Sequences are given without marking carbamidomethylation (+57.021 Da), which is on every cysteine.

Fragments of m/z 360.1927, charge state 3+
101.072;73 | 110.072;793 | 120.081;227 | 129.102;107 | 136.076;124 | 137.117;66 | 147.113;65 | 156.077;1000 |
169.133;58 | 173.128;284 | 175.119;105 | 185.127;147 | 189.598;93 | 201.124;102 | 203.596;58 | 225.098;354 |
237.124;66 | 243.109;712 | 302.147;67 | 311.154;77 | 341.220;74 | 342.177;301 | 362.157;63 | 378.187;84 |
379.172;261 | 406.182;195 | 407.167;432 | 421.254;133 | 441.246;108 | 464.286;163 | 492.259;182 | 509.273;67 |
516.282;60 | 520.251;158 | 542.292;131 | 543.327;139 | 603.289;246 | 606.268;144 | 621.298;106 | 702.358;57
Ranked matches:
- QGTHITVVSH (0.99)
Elemental formula: C46H75N15O15; Theoretical neutral mass: 1077.5567 Da; Backbone bonds with an ion: 5 of 9; Measured neutral mass: 1077.556 Da; Stretches of unproven order: Q1-I5
Interpreted peaks:
156.077  y1
243.109  y2
342.177  y3
441.246  y4
542.292  y5
225.098  y2-H2O
406.182  b4-H2O
407.167  b4-NH3
203.596  b4-H2O^2
520.251  b5-NH3
621.298  b6-NH3
311.154  b6-NH3^2
101.072  a1
173.128  TV-CO internal
201.124  TV internal
110.072  immonium H

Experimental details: Derived from Homo sapiens. Recorded for this sample: material: FFPE prostate tissue; extract: whole cell protein extract; method: super-SILAC spike-in, SAX fractionation, Q Exactive. Fragmentation = HCD.